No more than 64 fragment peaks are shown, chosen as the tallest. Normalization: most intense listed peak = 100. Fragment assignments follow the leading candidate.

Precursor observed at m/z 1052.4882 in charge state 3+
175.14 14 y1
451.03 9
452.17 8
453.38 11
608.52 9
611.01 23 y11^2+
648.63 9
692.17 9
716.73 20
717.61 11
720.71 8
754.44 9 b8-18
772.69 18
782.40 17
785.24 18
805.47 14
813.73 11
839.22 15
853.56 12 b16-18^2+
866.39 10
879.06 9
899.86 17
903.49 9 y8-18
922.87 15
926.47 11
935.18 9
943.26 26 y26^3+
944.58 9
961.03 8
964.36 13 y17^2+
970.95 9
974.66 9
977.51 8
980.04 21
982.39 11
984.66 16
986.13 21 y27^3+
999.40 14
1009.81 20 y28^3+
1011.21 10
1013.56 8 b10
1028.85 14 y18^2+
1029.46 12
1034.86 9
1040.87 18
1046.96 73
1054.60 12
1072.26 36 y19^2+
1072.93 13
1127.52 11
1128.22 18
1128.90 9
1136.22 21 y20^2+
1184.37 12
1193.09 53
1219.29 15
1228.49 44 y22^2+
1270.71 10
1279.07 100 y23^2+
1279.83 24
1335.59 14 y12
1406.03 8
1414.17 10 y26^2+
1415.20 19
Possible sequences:
1. EAQGTLTALQSENENHPDIADRASSETDR (90%)
Modified residues: none
Chemical formula: C126H203N41O54
Cleavages seen: 12 of 28
Protein's organism: Methylorubrum extorquens
Order not shown by the fragments: G4-L6, A8-L9, N13-P17, I19-D28

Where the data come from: The material is from Methylorubrum extorquens PA1. Enzymatic digestion was performed using trypsin. Instrument: Orbitrap Fusion (fragmentation by HCD). Low-resolution MS/MS; allow 0.5 m/z on fragment masses.